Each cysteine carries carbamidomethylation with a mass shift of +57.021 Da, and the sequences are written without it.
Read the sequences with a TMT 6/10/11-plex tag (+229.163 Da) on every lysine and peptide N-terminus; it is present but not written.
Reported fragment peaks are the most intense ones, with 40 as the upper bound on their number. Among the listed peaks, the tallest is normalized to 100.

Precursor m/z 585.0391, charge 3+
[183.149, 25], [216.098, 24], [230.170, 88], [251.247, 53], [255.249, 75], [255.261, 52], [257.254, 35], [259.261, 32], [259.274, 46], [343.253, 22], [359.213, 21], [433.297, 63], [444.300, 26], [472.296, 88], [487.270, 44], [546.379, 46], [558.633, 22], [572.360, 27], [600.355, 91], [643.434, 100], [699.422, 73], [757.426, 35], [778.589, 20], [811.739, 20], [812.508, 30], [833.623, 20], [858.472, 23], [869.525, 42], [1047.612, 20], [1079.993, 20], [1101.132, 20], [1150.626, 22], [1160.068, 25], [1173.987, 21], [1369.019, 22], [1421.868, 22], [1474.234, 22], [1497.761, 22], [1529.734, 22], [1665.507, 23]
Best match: EQIVIGQIPLGK
Estimated confidence: very strong
Error: +2.3 ppm
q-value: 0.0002
Taxon: Mytilus galloprovincialis
Neutral mass: 1752.095 Da
Matched peaks: 230.170 whole tag, 359.213 b1, 433.297 y2, 487.270 b2, 546.379 y3, 572.360 a3, 600.355 b3, 643.434 y4, 699.422 b4, 812.508 b5, 869.525 b6

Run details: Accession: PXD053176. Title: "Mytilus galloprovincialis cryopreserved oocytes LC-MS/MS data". Sample source (organism): Mytilus galloprovincialis. Recorded for this sample: material: oocytes; multiplexed conditions: seawater control, DMSO 1.5 M, ethylene glycol 1.5 M, each cryoprotectant with flash freezing or monitored slow freezing; fraction: 5. Digestion was done with trypsin. The instrument in this experiment was LTQ Orbitrap Elite.